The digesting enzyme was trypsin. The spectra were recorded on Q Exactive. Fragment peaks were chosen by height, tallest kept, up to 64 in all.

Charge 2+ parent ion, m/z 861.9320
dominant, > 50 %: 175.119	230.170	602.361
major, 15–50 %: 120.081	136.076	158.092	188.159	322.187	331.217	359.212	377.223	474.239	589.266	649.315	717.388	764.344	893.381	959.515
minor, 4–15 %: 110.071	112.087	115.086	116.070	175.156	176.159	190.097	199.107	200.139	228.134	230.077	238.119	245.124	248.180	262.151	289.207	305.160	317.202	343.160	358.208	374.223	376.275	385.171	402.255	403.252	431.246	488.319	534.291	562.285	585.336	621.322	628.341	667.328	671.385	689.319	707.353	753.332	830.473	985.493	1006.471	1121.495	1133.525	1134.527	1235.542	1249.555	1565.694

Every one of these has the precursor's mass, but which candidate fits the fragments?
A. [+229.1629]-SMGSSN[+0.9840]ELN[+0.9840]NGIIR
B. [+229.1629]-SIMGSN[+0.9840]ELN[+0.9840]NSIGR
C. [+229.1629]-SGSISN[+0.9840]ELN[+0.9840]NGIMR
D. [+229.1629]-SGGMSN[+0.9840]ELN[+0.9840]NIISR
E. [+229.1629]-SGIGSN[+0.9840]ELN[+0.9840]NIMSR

D
The b and y ion matches total 2 for A, 2 for B, 4 for C, 17 for D and 4 for E.

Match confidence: 99%
Fragment ions:
112.087	Imm-R-NH3
158.092	y1-NH3
175.119	y1
200.139	internal NI-CO
228.134	internal NI
230.077	internal N[+0.9840]N
230.170	cleaved tag
245.124	y2-NH3
262.151	y2
289.207	a1
317.202	b1
343.160	internal LN[+0.9840]N
358.208	y3-NH3
374.223	b2
403.252	a3
431.246	b3
488.319	y4
534.291	a4
562.285	b4
585.336	y5-NH3
602.361	y5
621.322	a5
649.315	b5
717.388	y6
764.344	b6
830.473	y7
893.381	b7
959.515	y8
1006.471	b8
1121.495	b9
1235.542	b10